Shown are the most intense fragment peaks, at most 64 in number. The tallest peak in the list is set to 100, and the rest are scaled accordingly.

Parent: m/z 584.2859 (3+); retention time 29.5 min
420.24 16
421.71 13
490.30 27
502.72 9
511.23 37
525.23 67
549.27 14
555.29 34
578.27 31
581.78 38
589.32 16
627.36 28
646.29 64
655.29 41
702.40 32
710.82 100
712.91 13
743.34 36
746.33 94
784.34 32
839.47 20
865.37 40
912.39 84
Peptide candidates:
* YRYGDEQHLEEALK, probability 99%
Modified residues: none | Molecular formula: C77H115N21O26 | Calculated mass: 1749.8322 Da | Precursor mass error: +2.1 ppm | Intensity explained: 68% | Residues the ladder does not order: Y1-D5, L13-K14
Matched peaks:
420.24 16 y7++
421.71 13 unknown
490.30 27 unknown
502.72 9 unknown
511.23 37 unknown
525.23 67 b8++
549.27 14 unknown
555.29 34 unknown
578.27 31 unknown
581.78 38 b9++
589.32 16 y5
627.36 28 unknown
646.29 64 b10++
655.29 41 b5
702.40 32 y6
710.82 100 b11++
712.91 13 unknown
743.34 36 unknown
746.33 94 b12++
784.34 32 b6
839.47 20 y7
865.37 40 unknown
912.39 84 b7

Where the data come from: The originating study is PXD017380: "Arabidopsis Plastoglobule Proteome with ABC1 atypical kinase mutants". This one is from Arabidopsis thaliana. Recorded for this sample: strain: Col-0; time: 2.5 weeks growth; medium: soil, 16 hour photoperiod. Proteins were subjected to digestion with trypsin. Mass spectrometer used: Q Exactive.